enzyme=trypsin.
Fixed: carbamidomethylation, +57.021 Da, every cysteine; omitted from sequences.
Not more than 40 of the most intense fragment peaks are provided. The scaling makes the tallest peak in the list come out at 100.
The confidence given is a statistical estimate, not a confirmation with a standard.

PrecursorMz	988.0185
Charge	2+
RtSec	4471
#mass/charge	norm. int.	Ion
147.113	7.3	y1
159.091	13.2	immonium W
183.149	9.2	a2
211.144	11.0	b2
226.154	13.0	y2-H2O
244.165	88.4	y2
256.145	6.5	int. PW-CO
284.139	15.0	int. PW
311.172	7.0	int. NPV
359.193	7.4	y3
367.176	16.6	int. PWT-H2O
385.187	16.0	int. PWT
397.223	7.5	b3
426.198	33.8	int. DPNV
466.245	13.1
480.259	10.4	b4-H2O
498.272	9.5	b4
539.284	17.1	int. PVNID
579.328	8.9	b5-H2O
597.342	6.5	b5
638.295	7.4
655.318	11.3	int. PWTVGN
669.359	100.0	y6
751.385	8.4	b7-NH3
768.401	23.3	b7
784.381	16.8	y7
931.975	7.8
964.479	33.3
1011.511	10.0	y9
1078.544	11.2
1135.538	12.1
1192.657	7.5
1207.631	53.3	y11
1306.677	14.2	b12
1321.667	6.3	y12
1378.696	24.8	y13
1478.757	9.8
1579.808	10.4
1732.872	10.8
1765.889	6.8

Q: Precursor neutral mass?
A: 1974.022 Da, from (m/z − 1.00728) × 2.

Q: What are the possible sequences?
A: IPWTVGNPVNIDPNVDPK (near certain, 99%)